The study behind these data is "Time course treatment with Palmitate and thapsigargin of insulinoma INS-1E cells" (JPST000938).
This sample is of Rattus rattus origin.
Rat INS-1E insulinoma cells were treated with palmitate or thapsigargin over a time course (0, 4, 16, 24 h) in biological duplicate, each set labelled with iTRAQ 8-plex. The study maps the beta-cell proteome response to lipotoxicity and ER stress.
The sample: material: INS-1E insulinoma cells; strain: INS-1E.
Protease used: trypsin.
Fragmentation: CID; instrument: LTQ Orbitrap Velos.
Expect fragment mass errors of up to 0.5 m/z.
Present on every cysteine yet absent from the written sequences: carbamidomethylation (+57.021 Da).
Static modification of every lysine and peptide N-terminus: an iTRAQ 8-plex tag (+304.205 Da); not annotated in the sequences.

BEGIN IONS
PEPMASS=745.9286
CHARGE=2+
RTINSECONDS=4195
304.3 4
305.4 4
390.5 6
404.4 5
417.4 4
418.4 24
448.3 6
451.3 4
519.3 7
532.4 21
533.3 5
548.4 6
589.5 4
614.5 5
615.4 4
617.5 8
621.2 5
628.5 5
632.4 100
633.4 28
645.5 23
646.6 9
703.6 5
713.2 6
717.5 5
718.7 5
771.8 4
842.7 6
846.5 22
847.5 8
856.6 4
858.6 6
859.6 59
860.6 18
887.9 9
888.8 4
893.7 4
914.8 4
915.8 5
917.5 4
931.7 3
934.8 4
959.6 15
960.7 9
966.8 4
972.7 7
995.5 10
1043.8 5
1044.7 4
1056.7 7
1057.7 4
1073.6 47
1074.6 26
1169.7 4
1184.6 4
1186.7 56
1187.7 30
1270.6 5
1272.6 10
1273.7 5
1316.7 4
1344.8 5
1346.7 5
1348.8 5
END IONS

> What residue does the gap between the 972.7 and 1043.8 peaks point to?
The gap amounts to 71.1; the matching residue is alanine (A) at residue mass 71.0.

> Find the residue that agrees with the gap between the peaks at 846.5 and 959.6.
The residue matching the gap of 113.1 is leucine or isoleucine (L/I), residue mass 113.1.

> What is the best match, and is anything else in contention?
LNLVDLAGSER [good] / INLVDLAGSER [speculative]

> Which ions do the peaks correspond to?
304.3,y2
390.5,a1
418.4,b1
448.3,y4
519.3,y5
532.4,b2
533.3,b2 13C
614.5,y6-H2O
617.5,a3
628.5,b3-NH3
632.4,y6
633.4,y6 13C
645.5,b3
646.6,b3 13C
846.5,y8
847.5,y8 13C
859.6,b5
860.6,b5 13C
959.6,y9
960.7,y9 13C
972.7,b6
1043.8,b7
1044.7,b7 13C
1056.7,y10-NH3
1057.7,y10-NH3 13C
1073.6,y10
1074.6,y10 13C
1169.7,b9-H2O
1316.7,b10